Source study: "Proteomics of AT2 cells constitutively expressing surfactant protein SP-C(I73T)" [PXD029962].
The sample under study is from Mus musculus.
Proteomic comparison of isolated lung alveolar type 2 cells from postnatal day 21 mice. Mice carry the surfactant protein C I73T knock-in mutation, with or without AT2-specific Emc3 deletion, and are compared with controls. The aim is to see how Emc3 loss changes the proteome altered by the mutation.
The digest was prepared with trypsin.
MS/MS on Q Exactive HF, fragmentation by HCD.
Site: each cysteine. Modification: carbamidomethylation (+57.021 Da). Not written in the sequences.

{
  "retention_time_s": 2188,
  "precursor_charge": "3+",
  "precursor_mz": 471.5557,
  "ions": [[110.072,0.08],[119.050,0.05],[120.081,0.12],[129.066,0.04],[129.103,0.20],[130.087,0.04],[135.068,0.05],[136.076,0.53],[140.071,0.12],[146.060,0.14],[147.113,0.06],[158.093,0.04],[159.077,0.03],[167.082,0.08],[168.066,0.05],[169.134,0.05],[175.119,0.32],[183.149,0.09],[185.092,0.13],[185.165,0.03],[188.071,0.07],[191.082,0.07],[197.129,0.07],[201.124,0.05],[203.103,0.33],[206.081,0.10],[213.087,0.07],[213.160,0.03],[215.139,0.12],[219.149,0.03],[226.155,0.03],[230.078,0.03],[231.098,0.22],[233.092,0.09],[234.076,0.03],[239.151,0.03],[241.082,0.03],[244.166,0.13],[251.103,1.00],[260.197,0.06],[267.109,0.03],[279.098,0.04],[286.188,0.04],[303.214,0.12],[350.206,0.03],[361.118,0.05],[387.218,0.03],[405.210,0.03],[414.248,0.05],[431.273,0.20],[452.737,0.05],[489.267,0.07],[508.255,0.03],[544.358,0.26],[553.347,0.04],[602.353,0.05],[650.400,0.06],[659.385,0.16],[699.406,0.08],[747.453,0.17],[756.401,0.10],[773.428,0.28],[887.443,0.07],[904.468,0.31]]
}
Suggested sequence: DYTEMNDLQKR
Estimated confidence: 0.99
Runners-up: none in contention
Mods: none | Calculated mass: 1411.6402 Da | Precursor error: +3.6 ppm | Bonds covered: 8 of 10 | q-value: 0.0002 | Organism: Mus musculus | Precursor neutral mass: 1411.645 Da
Fragment annotation: 175.12: y1, 303.21: y2, 431.27: y3, 544.36: y4, 659.39: y5, 773.43: y6, 387.22: y6++, 904.47: y7, 452.74: y7++, 279.10: b2, 158.09: y1-NH3, 286.19: y2-NH3, 414.25: y3-NH3, 756.40: y6-NH3, 887.44: y7-NH3, 508.26: y8-H2O++, 251.10: a2, 203.10: TE-CO internal, 213.09: TE-H2O internal, 230.08: ND internal, 231.10: TE internal, 361.12: MND internal, 136.08: imm Y